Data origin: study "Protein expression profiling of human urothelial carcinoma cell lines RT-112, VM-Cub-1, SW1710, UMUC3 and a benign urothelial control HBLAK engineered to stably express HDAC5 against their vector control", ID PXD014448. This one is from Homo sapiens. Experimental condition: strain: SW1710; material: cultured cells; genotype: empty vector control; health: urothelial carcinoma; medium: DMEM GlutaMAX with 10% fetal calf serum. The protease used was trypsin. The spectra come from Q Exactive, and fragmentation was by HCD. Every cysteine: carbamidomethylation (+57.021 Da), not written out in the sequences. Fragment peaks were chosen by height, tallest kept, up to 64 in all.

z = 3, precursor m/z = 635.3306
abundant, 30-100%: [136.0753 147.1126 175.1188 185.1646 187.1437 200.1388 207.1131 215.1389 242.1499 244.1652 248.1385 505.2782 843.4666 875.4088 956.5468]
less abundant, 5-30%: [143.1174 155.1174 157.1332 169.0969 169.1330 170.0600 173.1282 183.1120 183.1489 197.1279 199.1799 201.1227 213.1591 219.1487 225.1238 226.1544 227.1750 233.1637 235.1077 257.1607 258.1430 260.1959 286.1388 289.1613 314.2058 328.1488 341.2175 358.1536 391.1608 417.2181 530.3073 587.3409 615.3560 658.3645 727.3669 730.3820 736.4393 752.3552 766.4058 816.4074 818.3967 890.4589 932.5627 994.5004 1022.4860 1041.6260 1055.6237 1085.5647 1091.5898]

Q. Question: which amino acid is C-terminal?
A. R, arginine.

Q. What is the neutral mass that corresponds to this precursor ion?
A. Mass (neutral) 1902.970 Da, computed as (m/z − 1.00728) × 3.

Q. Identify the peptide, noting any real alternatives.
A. LQVLVEEAFGCQLQNR (secure)

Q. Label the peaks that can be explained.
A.
175.12 y1 +R
289.16 y2 +N
417.22 y3 +Q
530.31 y4 +L
658.36 y5 +Q
818.40 y6 +C
875.41 y7 +G
1022.49 y8 +F
242.15 b2 +LQ
341.22 b3 +V
225.12 b2-NH3